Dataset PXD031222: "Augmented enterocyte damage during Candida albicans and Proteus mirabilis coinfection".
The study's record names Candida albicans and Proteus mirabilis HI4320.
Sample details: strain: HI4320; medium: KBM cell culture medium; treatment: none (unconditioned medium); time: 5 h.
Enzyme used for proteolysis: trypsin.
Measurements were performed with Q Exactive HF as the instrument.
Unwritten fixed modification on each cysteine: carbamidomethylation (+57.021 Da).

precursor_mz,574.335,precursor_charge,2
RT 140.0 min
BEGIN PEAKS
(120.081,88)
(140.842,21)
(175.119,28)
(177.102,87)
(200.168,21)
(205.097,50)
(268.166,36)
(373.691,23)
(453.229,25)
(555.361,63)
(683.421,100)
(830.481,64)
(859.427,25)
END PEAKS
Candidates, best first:
1) GFLFGAPVALR: 99%
Mods: none
Monoisotopic mass: 1146.6550 Da
Intensity explained: 82%
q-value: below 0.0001
Taxon: Proteus mirabilis
Observed mass: 1146.655 Da
Explained peaks: 120.081: imm(F); 175.119: y1; 177.102: a2; 205.097: b2; 268.166: int(APV); 555.361: y5; 683.421: y7; 830.481: y8